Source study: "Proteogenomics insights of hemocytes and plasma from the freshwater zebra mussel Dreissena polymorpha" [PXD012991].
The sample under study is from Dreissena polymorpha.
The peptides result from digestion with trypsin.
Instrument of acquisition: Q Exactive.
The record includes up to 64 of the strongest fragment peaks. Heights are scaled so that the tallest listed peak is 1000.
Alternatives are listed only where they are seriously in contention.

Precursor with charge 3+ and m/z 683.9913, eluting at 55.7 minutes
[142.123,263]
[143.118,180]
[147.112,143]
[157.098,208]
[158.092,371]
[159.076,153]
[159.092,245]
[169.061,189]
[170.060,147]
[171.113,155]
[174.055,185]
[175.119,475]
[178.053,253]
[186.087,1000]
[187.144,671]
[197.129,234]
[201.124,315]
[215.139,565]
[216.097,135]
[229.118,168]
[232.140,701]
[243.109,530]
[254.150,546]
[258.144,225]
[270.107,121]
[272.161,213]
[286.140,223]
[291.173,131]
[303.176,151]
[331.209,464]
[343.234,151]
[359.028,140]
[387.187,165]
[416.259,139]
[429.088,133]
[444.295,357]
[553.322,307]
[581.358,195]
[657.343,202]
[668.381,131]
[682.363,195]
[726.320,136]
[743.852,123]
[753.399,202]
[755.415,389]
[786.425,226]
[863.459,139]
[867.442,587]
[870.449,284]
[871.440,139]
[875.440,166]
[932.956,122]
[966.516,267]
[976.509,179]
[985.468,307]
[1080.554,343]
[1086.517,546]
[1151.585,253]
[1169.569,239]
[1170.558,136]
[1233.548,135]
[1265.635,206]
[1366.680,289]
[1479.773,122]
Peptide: ITGVEVW(diox)M(ox)TDDSSHLVGR, fairly confident, 90%
Mods: dioxidation on W7 and oxidation on M8
Molecular formula: C86H136N24O32S
Precursor mass error: +2.3 ppm
From protein: Jacalin-type lectin domain-containing protein (DPMN_032081, A0A9D4M163)
Position in protein: 81-98
Species: Dreissena polymorpha
Observed mass: 2048.952 Da
Stretches of unproven order: I1-T2, V4-V6
Annotated peaks:
ion	m/z
internal-GV	157.098
y1-NH3	158.092
internal-TG	159.076
Imm-W	159.092
y1	175.119
a2	187.144
b2-H2O	197.129
internal-VE-CO	201.124
b2	215.139
internal-VE	229.118
y2	232.140
b3-H2O	254.150
internal-TGV	258.144
b3	272.161
internal-GVE	286.140
y3	331.209
internal-TGVE	387.187
y4	444.295
y5	581.358
y6	668.381
y12^2	726.320
y7	755.415
y8	870.449
y9	985.468
y10	1086.517
y11	1233.548